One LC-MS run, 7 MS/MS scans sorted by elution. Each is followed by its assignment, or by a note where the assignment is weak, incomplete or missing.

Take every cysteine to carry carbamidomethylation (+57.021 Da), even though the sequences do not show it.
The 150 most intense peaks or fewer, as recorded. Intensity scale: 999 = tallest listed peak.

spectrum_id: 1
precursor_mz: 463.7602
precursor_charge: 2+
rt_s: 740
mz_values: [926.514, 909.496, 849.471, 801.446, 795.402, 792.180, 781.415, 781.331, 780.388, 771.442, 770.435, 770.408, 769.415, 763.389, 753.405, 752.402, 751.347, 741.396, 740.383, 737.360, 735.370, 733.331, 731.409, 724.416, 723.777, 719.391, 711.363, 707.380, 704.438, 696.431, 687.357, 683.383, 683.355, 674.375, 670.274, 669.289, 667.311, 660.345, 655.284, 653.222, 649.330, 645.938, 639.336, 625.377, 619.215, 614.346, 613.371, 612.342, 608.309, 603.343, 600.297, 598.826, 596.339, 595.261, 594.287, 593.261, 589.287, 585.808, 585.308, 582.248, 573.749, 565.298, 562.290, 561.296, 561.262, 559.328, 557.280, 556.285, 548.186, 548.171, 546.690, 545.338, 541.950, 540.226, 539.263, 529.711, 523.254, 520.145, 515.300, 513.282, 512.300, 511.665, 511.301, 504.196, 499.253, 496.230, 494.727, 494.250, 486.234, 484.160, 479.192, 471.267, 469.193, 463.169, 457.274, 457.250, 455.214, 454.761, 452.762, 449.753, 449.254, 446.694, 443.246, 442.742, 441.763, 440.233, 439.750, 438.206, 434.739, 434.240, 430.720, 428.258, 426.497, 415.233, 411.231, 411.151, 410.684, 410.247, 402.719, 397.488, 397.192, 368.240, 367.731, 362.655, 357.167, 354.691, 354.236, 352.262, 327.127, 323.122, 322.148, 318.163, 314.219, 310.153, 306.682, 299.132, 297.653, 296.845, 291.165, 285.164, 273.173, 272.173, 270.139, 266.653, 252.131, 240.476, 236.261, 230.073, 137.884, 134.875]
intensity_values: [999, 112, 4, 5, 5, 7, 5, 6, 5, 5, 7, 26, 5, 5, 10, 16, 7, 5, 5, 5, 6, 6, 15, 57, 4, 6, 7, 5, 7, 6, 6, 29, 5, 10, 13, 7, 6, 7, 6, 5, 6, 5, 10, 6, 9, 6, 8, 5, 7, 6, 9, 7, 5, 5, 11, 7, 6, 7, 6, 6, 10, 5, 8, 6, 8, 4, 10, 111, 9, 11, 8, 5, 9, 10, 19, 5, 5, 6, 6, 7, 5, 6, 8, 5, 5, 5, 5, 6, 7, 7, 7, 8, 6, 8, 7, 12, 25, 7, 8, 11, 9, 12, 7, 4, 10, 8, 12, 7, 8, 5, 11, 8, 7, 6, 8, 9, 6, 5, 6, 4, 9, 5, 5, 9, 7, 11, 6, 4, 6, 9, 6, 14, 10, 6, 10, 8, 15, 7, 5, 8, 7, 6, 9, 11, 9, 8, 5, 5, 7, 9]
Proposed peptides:
1. RSAPSGPVR - highly likely, 90%
Peak labels: 926.514: p, 556.285: b6, 683.383: y7, 770.408: y8, 539.263: b6-17, 752.402: b8, 318.163: b7-18^2, 753.405: b8+i, 306.682: y6^2, 428.258: y4, 411.231: y4-17, 471.267: a5, 454.761: p-18^2, 735.370: b8-17, 515.300: y5, 612.342: y6, 499.253: b5

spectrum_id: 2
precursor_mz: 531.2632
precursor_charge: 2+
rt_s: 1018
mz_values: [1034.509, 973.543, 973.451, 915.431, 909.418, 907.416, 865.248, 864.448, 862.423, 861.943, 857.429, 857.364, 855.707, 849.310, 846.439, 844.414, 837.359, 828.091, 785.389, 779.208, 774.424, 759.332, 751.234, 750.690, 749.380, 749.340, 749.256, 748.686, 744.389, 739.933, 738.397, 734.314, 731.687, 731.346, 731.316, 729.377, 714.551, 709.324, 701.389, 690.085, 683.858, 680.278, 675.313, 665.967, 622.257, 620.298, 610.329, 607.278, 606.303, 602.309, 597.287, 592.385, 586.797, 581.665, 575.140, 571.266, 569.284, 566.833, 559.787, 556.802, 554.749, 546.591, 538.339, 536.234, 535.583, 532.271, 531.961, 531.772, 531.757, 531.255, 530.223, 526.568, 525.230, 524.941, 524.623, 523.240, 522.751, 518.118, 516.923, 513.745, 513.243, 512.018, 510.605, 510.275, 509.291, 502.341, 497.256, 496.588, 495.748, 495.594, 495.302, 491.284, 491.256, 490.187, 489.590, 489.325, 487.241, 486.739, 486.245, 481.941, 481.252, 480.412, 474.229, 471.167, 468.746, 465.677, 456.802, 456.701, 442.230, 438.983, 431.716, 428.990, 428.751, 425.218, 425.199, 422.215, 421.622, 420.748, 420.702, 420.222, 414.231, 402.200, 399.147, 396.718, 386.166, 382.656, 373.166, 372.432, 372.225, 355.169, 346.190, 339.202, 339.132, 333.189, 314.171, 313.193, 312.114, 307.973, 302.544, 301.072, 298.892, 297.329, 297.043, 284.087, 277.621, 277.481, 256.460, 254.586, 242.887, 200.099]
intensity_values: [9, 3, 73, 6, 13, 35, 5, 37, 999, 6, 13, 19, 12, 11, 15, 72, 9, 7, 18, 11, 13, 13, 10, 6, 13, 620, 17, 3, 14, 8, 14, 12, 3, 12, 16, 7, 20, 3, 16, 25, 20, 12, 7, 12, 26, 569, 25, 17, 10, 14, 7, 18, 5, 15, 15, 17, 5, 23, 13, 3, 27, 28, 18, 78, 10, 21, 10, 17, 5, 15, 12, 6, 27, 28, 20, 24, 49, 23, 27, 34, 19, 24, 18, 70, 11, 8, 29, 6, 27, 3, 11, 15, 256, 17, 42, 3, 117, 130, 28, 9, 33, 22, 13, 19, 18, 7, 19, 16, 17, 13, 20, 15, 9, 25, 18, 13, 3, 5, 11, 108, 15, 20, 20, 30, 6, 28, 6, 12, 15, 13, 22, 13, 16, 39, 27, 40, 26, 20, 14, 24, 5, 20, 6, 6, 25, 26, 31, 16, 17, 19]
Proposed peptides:
1. AQLEEASSAR - almost certain, 99%
Peak labels: 862.423: y8, 749.340: y7, 620.298: y6, 491.256: y5, 486.739: y9-18^2, 487.241: y9-18^2+i, 420.222: y4, 973.451: y9-17, 844.414: y8-18, 522.751: p-17^2, 313.193: b3, 333.189: y3, 495.748: y9^2, 431.716: y8^2, 425.199: b4-17, 442.230: b4, 571.266: b5, 414.231: a4, 474.229: y5-17

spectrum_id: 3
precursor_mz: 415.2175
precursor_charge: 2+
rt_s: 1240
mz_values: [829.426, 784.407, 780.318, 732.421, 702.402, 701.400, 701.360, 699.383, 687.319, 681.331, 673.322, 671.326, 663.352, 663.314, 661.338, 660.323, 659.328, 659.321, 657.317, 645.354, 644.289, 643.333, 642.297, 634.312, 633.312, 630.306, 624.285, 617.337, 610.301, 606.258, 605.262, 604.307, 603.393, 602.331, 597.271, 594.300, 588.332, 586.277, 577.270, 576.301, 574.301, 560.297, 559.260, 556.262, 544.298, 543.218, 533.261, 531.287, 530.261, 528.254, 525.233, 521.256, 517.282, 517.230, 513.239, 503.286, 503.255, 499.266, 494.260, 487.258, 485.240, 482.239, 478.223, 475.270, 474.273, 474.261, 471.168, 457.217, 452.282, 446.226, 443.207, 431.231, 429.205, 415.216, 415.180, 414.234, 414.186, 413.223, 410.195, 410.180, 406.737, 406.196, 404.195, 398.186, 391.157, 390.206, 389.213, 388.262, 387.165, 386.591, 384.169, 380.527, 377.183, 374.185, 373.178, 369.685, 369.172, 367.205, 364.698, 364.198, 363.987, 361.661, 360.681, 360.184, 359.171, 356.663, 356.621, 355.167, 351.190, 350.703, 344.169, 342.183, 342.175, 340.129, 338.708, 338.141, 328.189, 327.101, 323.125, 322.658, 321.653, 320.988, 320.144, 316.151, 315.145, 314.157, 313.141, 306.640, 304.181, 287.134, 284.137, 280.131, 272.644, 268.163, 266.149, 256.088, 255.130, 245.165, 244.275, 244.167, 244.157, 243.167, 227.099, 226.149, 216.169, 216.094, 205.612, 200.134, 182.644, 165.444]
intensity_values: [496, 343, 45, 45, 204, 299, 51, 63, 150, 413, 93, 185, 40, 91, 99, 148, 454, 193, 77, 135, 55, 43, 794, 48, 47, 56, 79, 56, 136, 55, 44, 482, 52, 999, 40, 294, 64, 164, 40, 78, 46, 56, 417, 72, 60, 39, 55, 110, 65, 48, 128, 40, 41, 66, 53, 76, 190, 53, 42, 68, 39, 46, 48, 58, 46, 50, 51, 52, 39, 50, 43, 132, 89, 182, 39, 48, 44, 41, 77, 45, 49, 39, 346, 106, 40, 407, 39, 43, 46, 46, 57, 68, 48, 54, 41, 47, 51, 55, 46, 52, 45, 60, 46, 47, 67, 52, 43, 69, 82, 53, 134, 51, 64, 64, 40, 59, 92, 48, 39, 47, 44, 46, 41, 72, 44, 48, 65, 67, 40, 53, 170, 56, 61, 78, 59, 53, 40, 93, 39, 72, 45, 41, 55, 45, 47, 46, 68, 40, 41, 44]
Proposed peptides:
1. QSPLCPK - more likely than not, 70%
2. something unlisted - less likely, 30%
Peak labels: 829.426: p, 404.195: y3, 415.216: p^2, 586.277: b5, 351.190: y6^2, 244.167: y2, 342.183: y6-18^2, 701.360: y6, 387.165: y3-17, 517.282: y4

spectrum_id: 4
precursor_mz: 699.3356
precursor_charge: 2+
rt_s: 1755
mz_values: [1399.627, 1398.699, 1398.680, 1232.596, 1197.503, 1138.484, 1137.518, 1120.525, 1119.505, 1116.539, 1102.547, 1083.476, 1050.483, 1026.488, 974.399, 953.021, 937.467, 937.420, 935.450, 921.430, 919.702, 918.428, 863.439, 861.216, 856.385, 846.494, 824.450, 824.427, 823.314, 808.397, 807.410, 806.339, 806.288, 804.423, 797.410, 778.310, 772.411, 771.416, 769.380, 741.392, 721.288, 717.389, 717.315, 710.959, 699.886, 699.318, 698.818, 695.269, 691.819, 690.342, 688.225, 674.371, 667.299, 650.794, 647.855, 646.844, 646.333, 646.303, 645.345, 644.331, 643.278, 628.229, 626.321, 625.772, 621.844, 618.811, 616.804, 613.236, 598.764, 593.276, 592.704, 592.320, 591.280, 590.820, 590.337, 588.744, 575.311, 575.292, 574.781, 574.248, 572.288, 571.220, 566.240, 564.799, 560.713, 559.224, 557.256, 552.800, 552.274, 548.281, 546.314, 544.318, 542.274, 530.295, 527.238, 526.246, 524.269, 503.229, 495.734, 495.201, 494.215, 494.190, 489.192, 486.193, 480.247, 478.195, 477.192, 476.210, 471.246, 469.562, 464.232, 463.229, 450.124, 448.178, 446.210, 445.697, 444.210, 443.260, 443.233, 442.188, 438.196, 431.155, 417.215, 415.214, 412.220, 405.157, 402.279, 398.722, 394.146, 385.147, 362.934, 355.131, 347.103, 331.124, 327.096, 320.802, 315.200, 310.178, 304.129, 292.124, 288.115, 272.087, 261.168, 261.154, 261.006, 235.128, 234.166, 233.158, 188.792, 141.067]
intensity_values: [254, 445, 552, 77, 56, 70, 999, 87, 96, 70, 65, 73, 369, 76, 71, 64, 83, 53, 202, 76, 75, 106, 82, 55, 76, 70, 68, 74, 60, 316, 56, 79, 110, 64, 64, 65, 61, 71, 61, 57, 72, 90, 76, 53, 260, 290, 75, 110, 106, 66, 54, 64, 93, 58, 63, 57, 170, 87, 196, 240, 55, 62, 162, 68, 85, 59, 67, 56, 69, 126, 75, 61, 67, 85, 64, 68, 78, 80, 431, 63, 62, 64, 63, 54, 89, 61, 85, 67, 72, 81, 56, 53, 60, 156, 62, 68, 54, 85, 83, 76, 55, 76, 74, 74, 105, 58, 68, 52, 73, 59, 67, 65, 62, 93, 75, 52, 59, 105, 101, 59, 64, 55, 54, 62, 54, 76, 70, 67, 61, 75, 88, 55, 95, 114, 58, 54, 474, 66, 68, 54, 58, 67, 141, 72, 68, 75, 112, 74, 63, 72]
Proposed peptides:
1. FLSDQYNSQPAK - almost certain, 99%
Peak labels: 1137.518: y10, 315.200: y3, 1050.483: y9, 644.331: y6, 935.450: y8, 626.321: y6-18, 530.295: y5, 331.124: SDQ internal, 918.428: y8-17, 443.260: y4, 1119.505: y10-18, 1232.596: y11-18, 494.190: SDQY internal, 1083.476: b9, 261.154: b2, 591.280: b5, 616.804: y11-18^2, 690.342: p-18^2, 574.248: b5-17, 444.210: LSDQ internal, 807.410: y7, 937.420: b8-18

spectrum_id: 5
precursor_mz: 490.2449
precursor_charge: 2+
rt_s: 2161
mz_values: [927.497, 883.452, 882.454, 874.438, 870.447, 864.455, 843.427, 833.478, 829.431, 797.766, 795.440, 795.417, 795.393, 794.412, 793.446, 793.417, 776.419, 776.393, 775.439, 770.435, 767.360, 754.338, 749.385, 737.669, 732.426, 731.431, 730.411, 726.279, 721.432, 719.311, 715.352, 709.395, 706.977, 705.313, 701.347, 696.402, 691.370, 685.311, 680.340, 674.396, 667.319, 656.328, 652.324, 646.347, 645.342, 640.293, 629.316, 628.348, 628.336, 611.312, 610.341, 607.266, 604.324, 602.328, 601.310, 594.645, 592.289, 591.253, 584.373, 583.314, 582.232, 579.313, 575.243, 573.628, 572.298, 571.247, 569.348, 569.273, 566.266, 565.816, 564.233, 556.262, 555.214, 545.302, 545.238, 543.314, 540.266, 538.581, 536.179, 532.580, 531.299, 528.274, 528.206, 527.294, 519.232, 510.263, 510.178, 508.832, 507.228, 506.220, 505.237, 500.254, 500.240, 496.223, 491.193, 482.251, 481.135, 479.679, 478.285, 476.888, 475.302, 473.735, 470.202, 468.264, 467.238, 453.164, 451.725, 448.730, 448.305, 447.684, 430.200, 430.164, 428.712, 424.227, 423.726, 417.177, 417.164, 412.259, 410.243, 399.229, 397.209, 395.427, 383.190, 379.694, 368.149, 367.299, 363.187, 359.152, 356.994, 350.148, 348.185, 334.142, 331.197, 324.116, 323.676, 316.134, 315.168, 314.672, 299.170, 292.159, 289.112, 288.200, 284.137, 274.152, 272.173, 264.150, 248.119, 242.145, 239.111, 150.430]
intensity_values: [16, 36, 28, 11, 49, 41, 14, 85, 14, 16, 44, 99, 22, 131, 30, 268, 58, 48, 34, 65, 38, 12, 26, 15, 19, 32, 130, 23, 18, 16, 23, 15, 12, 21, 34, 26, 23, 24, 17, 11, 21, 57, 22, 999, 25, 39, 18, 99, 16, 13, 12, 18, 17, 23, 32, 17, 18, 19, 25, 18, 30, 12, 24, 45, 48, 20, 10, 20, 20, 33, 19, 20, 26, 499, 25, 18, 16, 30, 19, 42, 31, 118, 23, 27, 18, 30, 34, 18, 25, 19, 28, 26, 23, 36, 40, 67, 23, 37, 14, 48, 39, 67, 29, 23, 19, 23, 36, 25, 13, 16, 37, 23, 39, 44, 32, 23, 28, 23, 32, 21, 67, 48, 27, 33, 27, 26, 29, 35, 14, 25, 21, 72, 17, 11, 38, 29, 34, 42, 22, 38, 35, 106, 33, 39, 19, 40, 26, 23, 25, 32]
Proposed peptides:
1. DAFTQELR - almost certain, 99%
Peak labels: 646.347: y5, 545.302: y4, 793.417: y6, 528.274: y4-17, 288.200: y2, 628.348: y5-18, 334.142: b3, 397.209: y6^2, 776.393: y6-17, 424.227: y7-17^2, 314.672: y5-18^2, 864.455: y7, 264.150: y4-18^2, 323.676: y5^2, 359.152: TQE internal, 315.168: y5-17^2, 423.726: y7-18^2, 316.134: b3-18, 527.294: y4-18, 545.238: b5-18, 417.177: b4-18, 399.229: y3-18, 506.220: FTQE internal, 629.316: y5-17

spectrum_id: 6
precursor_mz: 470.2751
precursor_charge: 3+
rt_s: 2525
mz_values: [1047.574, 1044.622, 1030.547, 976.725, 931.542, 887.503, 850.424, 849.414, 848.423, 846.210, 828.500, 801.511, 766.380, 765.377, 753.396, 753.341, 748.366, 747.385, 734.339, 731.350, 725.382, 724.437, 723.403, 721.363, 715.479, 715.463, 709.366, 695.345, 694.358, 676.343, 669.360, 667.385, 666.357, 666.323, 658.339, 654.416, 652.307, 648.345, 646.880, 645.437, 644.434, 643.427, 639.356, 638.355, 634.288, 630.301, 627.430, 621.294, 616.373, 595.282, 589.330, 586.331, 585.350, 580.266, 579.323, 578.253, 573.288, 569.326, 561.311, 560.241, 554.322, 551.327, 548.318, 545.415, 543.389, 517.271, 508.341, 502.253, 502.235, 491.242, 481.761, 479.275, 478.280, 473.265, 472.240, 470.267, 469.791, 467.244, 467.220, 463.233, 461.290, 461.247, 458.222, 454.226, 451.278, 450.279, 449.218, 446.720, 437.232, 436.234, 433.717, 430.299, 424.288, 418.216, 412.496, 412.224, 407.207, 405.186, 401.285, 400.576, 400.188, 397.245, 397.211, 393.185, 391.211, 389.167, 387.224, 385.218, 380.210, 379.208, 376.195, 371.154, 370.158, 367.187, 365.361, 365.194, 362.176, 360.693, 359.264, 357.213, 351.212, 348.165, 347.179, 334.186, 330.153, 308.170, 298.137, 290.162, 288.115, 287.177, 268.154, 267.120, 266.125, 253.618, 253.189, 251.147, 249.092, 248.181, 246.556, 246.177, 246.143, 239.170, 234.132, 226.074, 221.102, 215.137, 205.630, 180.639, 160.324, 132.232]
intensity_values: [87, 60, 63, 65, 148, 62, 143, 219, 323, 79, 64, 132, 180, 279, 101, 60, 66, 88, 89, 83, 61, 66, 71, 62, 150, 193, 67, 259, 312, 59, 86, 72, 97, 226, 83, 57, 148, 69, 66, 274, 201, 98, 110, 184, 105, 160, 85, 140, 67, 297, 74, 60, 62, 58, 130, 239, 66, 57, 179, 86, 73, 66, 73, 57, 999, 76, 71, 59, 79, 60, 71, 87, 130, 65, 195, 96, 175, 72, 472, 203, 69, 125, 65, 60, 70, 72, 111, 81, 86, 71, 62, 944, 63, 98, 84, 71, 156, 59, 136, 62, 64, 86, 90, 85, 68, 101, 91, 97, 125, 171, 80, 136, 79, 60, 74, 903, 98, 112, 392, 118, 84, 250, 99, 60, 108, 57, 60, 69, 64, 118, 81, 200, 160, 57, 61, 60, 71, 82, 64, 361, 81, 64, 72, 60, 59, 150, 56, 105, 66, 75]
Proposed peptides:
1. VQHITDATLAIVK - almost certain, 99%
Peak labels: 543.389: y5, 430.299: y4, 365.194: b3, 467.220: HITD internal, 359.264: y3, 246.177: y2, 848.423: b8-18, 694.358: b6, 765.377: b7, 348.165: b3-17, 849.414: b8-17, 644.434: y6, 766.380: b7+i, 561.311: b5-18, 379.208: QHI internal, 266.125: QH internal, 215.137: IT internal, 715.479: y7, 931.542: y9, 850.424: b8-17+i, 478.280: b4, 579.323: b5, 461.247: b4-17, 357.213: ATLA internal, 389.167: TDAT internal, 347.179: b3-18, 666.357: a6, 747.385: b7-18, 517.271: b10-17^2, 450.279: a4, 290.162: b5^2, 748.366: b7-17, 551.327: a5, 288.115: TDA internal, 433.717: b8^2, 251.147: HI internal, 1044.622: y10, 676.343: b6-18

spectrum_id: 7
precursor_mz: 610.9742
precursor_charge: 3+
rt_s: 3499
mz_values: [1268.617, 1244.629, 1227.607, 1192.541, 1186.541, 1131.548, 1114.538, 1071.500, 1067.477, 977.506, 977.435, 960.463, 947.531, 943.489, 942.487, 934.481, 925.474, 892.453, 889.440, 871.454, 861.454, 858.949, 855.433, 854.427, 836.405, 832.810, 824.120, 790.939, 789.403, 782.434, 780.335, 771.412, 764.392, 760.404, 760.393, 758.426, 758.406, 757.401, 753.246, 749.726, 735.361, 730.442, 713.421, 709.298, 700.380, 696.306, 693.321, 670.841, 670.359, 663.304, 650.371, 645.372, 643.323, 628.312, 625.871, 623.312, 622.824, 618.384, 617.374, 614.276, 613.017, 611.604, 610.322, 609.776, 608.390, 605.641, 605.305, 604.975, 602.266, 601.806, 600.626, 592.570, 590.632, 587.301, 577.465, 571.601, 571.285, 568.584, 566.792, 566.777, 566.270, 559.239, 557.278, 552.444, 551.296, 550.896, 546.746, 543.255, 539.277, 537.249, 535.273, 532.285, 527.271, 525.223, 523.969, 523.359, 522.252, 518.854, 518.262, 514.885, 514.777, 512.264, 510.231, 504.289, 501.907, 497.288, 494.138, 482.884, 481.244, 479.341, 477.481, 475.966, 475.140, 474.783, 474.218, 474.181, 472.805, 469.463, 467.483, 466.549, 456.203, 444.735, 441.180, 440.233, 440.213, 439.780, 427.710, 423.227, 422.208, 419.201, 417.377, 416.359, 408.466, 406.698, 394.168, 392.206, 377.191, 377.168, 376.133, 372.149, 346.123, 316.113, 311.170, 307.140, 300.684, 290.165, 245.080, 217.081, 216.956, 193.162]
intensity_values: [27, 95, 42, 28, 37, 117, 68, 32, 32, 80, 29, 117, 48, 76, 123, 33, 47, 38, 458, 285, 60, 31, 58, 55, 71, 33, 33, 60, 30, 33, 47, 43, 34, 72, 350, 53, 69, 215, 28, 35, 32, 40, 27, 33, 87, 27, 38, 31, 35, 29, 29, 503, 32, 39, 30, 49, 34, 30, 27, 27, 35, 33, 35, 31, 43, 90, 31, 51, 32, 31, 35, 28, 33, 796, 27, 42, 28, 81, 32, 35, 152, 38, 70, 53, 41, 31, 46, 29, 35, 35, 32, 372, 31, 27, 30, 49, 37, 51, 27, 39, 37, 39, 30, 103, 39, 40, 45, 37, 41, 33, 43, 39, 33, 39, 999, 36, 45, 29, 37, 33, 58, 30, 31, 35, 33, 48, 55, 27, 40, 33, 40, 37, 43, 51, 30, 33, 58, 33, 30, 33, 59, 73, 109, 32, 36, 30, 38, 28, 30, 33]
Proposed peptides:
1. RDFLLDEANGLLPDDK - almost certain, 99%
Peak labels: 474.218: y4, 587.301: y5, 645.372: b5, 889.440: b7, 532.285: b4, 871.454: y8, 757.401: y7, 566.270: b10^2, 942.487: y9, 960.463: b8, 1131.548: b10, 504.289: a4, 1244.629: b11, 700.380: y6, 943.489: y9+i, 316.113: DEA internal, 760.404: b6, 557.278: b10-18^2, 758.406: y7+i, 1114.538: b10-17, 855.433: y8-17+i, 456.203: y4-18, 427.710: y8-17^2, 854.427: y8-17, 604.975: p-18^3, 925.474: y9-17, 1227.607: b11-17, 1186.541: y11, 670.359: b12-18^2, 566.777: b10^2+i, 622.824: b11^2, 372.149: EANG internal, 377.168: y3, 419.201: b3, 527.271: y10-18^2, 605.305: p-18^3+i, 670.841: b12-17^2, 617.374: a5

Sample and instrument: Organism of origin: Homo sapiens. Sample conditions: strain: FreeStyle 293-F; material: cells; treatment: biotinylated GCGR agonist; dose: 1 µM; time: 10 min. Protease: trypsin.